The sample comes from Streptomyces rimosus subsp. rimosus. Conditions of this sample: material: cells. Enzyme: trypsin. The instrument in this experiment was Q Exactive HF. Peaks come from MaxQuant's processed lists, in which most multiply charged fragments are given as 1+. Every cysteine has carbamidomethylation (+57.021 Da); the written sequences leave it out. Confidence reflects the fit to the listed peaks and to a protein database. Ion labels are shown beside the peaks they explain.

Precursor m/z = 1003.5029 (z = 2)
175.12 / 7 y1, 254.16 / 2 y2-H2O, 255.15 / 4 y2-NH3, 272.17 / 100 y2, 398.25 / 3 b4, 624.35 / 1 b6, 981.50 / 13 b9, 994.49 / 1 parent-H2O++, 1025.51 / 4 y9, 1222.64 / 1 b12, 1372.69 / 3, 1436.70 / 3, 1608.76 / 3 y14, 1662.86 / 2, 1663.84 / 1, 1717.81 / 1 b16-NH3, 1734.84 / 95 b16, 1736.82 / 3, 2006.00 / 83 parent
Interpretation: AGLRPEELDAVAYSFDPR, probable, 90%
Formula: C89H136N24O29 | Mass error: +0.4 ppm | Explained intensity: 96% | Bond coverage: 6 of 17 | Protein match: Decarbamoylnovobiocin carbamoyltransferase (novN, A0ABY3YVV6) | Location: 61-78 | Protein's organism: Streptomyces rimosus | Measured neutral mass: 2004.991 Da | Residues whose order the peaks leave open: A1-R4, P5-E6, E7-D9, A10-A12, Y13-D16